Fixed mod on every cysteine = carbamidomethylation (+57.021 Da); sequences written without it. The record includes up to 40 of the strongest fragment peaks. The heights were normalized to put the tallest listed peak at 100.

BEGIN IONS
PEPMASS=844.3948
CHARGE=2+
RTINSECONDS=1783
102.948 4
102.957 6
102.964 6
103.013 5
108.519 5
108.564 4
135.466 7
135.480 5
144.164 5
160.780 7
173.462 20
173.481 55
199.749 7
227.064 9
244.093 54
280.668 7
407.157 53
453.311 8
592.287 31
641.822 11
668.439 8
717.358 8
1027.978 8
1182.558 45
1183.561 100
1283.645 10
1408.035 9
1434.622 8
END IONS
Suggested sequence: DQYVPEHSELDVEK - 60%
Assigned peaks:
  1182.56 y10
  244.09 b2
  407.16 b3
  227.06 b2-NH3

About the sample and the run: Sample from Schizosaccharomyces japonicus. Experimental condition: material: vegetative cells; genotype: parental strain (untagged); treatment: no bait (parental control); extract: streptavidin enrichment of biotinylated proteins. Digest: trypsin. Fragmentation was carried out by HCD, with Orbitrap Fusion as the instrument.